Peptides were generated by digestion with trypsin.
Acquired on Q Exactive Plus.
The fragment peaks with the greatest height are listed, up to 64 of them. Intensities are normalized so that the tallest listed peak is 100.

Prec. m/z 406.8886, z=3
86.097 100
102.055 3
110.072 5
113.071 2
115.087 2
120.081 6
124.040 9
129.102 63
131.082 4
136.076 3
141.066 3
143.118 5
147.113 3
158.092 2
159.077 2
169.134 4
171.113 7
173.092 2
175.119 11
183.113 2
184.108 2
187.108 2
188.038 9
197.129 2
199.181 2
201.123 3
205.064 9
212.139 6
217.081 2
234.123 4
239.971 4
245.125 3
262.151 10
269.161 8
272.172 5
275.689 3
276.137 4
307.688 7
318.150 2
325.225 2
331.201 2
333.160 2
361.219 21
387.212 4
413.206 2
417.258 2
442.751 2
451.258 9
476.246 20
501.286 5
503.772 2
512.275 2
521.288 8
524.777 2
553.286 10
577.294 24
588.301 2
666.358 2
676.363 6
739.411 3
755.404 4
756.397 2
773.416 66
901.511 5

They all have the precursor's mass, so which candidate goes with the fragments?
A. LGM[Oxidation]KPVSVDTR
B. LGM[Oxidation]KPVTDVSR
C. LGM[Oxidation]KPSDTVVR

LGM[Oxidation]KPVTDVSR, choice B. The b and y ions that match come to 11 for A, 14 for B and 10 for C.

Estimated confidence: 0.99
Labelled peaks: y1 175.119, y2 262.151, y3 361.219, y4 476.246, y5 577.294, y6 676.363, y7 773.416, y7++ 387.212, y8 901.511, y8++ 451.258, y9++ 524.777, y10++ 553.286, b2 171.113, b3 318.150, y1-NH3 158.092, y2-NH3 245.125, y7-H2O 755.404, y10-CH4SO++ 521.288, a2 143.118, int. PV-CO 169.134, int. VT-H2O 183.113, int. VS 187.108, int. PV 197.129, int. VT 201.123, int. GM[Oxidation] 205.064, int. TD 217.081, int. M[Oxidation]K 276.137, int. KPV 325.225, int. GM[Oxidation]K 333.160, int. PVTD 413.206, int. PVTDV 512.275, imm(L/I) 86.097